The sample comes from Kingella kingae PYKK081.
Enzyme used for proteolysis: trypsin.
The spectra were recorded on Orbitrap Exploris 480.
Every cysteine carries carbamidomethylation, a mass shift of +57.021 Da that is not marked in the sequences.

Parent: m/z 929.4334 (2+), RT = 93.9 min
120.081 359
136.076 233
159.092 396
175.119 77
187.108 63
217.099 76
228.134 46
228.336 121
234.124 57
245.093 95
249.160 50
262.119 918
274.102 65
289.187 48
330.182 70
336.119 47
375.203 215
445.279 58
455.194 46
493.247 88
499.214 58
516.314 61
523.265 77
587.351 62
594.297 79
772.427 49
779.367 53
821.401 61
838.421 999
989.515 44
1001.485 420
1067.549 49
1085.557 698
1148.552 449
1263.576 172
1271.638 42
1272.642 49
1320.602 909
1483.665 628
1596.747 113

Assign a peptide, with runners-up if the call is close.
FNLYGDFYPFANSFR
Confidence in the match: very high

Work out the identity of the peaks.
y1 +R	175.119
y4 +NSF	523.265
y5 +A	594.297
y7 +PF	838.421
y8 +Y	1001.485
y9 +F	1148.552
y10 +D	1263.576
y11 +G	1320.602
y12 +Y	1483.665
y13 +L	1596.747
b2 +FN	262.119
b3 +L	375.203
y7-17	821.401
b2-17	245.093
a2	234.124
NL internal	228.134
YGD internal	336.119
F immonium	120.081
Y immonium	136.076

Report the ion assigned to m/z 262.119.
Peak m/z 262.119 -> b2: the first 2 residues (FN), charge 1+.